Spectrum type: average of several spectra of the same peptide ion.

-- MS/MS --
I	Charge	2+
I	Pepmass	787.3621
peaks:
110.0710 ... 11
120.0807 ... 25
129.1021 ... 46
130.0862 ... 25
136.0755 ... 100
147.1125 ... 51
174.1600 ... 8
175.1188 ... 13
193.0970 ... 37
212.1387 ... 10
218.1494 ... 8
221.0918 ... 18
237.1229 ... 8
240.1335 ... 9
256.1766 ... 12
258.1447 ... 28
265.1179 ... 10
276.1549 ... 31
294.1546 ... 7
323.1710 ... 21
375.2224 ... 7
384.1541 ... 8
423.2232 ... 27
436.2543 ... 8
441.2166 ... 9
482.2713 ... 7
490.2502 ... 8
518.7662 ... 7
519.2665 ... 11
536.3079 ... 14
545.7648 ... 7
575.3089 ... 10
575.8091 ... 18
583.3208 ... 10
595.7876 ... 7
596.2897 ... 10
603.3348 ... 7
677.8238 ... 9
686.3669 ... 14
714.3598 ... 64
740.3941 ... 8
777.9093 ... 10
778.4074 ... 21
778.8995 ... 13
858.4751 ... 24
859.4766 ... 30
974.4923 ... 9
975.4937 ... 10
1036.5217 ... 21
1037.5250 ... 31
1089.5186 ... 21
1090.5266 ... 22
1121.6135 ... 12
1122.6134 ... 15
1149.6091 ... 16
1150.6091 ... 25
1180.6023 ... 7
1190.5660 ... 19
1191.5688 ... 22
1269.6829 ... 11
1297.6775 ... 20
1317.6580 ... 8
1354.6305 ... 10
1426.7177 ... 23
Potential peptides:
* GYYTN(+0.98)SFHLDVEK (prob. 0.99)
Mods: deamidation on N5; Chemical formula: C72H100N16O24; Calculated mass: 1572.7096 Da; Explained intensity: 46%; Protein: Anaerobic ribonucleoside-triphosphate reductase (nrdD, P28903); Location: 571-583; Protein's organism: Escherichia coli; Order not fixed by the main ion series: G1-Y2, S6-F7
Annotation:
- imm(Y), 136.0755
- y1, 147.1125
- y1-H2O, 129.1021
- a2, 193.0970
- y2, 276.1549
- y2-H2O, 258.1447
- imm(F), 120.0807
- y1-NH3, 130.0862
- y10 isotope, 1191.5688
- y9 isotope, 1090.5266
- y9, 1089.5186
- y10, 1190.5660
- b2, 221.0918
- imm(H), 110.0710
- y8 isotope, 975.4937
- y10²⁺ isotope, 596.2897
- y8, 974.4923
- b3, 384.1541
- y4, 490.2502
- y6, 740.3941
- y10²⁺, 595.7876
- y5, 603.3348
- y3, 375.2224

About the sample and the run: The sample derives from Escherichia coli. Ions fragmented via HCD.